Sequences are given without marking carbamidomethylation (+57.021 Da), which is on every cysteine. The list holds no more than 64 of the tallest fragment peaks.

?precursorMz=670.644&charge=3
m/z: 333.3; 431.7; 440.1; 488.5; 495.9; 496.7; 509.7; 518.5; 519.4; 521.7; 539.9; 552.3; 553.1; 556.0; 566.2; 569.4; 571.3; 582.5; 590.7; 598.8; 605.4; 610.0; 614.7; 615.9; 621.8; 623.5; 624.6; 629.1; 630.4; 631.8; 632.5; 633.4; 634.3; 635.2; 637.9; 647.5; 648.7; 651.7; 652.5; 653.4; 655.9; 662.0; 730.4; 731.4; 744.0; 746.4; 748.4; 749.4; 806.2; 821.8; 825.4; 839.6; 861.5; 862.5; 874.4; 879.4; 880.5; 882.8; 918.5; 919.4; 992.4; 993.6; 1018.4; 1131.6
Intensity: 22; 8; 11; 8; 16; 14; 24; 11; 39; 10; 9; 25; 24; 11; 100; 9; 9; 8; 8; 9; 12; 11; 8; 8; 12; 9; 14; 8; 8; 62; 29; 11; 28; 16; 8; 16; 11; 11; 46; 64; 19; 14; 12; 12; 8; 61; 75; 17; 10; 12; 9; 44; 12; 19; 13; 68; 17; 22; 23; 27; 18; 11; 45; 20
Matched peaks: 333.3 [y3 +SAR], 519.4 [y4 +W], 634.3 [y5 +D], 748.4 [y6 +N], 879.4 [y7 +M], 552.3 [b5], 919.4 [b8 +FGY], 1018.4 [b9 +V], 509.7 [b9++], 1131.6 [b10 +L], 566.2 [b10++], 631.8 [b11++ +M], 746.4 [b13++ +ND], 839.6 [b14++ +W], 918.5 [b16++ +SA], 731.4 [y6-NH3], 488.5 [y8-NH3++], 749.4 [y6 isotope], 880.5 [y7 isotope]
Candidate: AEDHVFGYVLMNDWSAR
How sure: confident, 99%
Mods: none
Monoisotopic mass: 2008.9101 Da
Intensity explained: 53%
Bonds covered: 9 of 16
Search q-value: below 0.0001
Protein match: Fumarylacetoacetase (BN1708_019691, A0A0G4MLV3)
Protein positions: 18-34
Taxon: Verticillium longisporum
Observed mass: 2008.910 Da
Stretches of unproven order: A1-V5, F6-Y8, S15-A16

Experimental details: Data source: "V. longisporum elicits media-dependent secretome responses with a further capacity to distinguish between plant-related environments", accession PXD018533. Sample source (organism): Verticillium longisporum. Experimental condition: strain: Vl43; material: culture supernatant (exoproteome); medium: simulated xylem medium; time: 4 days in test medium after 4 days pre-culture. Digested with trypsin. Tandem mass spectra were obtained on LTQ Orbitrap Velos by means of CID fragmentation. Expect fragment mass errors of up to 0.5 m/z.